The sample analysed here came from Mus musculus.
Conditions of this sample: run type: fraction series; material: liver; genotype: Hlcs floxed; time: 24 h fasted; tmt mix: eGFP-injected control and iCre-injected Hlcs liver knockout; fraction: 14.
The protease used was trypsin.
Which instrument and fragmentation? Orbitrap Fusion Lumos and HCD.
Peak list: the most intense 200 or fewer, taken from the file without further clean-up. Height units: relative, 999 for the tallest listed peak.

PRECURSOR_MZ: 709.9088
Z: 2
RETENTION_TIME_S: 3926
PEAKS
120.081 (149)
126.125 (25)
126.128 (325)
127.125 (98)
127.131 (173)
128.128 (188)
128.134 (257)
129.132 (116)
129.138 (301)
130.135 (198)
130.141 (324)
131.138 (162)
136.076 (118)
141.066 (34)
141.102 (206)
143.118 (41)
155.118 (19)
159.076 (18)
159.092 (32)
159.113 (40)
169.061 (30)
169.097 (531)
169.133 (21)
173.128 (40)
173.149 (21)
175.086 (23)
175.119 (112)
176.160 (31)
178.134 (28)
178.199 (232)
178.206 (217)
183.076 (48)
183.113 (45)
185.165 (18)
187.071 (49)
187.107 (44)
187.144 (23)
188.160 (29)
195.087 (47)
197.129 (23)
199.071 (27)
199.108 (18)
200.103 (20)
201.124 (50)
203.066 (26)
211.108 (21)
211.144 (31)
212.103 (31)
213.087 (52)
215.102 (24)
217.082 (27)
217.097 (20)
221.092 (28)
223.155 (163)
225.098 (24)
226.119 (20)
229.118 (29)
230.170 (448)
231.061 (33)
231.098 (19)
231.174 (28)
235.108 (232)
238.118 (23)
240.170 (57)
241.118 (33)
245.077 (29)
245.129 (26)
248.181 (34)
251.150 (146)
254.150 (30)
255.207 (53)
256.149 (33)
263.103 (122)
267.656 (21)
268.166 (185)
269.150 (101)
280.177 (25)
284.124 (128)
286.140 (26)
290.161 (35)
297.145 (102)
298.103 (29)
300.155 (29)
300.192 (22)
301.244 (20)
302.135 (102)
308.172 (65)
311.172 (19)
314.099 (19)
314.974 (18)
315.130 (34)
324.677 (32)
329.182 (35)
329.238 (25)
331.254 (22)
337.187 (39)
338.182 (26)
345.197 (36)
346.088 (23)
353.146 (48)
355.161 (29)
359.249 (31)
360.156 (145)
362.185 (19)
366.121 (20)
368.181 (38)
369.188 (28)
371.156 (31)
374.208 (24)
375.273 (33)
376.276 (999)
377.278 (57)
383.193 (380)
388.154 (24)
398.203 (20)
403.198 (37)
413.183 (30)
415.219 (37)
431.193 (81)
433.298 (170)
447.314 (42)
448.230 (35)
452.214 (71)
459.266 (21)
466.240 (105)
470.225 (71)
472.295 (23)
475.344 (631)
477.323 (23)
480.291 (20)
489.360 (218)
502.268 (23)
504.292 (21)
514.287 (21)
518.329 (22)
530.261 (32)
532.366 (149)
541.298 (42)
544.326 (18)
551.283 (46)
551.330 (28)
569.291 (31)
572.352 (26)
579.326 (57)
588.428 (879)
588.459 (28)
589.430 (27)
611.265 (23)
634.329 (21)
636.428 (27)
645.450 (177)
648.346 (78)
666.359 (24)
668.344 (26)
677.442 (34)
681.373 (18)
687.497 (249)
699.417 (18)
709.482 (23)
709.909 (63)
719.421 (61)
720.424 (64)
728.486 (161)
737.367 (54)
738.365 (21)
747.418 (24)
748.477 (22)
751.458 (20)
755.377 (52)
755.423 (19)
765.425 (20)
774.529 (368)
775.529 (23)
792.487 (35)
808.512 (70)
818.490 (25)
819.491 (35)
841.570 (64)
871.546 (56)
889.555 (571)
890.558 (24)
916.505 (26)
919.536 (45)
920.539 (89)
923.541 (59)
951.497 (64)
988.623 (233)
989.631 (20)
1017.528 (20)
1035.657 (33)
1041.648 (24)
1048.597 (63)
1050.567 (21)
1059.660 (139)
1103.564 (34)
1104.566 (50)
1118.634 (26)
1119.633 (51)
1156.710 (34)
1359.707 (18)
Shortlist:
* DFPAVDSVLVK[+229.1629] (high)
Modifications: a TMT 6/10/11-plex tag on K11 | Theoretical neutral mass: 1417.8020 Da | Bond coverage: 9 of 10 | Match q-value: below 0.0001 | Taxon: Mus musculus | Measured neutral mass: 1417.803 Da | Residues the ladder does not order: D1-F2
Labelled peaks: 120.081 [F immonium], 126.125 [reporter], 126.128 [reporter], 127.125 [reporter], 127.131 [reporter], 128.128 [reporter], 128.134 [reporter], 129.132 [reporter], 129.138 [reporter], 130.135 [reporter], 130.141 [reporter], 131.138 [reporter], 141.102 [int(PA-CO)], 159.113 [int(SV-CO)], 169.097 [int(PA)], 187.107 [int(SV)], 203.066 [int(DS)], 215.102 [int(VD)], 230.170 [cleaved tag], 231.174 [cleaved tag isotope], 235.108 [a2], 245.129 [int(FP)], 263.103 [b2], 268.166 [int(PAV)], 284.124 [int(VDS-H2O)], 286.140 [int(AVD)], 300.192 [int(SVL)], 302.135 [int(VDS)], 359.249 [y1-NH3], 360.156 [b3], 376.276 [y1], 377.278 [y1 isotope], 383.193 [int(PAVD)], 403.198 [a4], 413.183 [b4-H2O], 415.219 [int(DSVL)], 431.193 [b4], 470.225 [int(PAVDS)], 475.344 [y2], 502.268 [a5], 530.261 [b5], 569.291 [int(PAVDSV)], 588.428 [y3], 589.430 [y3 isotope], 687.497 [y4], 709.909 [prec++], 774.529 [y5], 775.529 [y5 isotope], 871.546 [y6-H2O], 889.555 [y6], 890.558 [y6 isotope], 988.623 [y7], 989.631 [y7 isotope], 1041.648 [y8-H2O], 1059.660 [y8], 1156.710 [y9]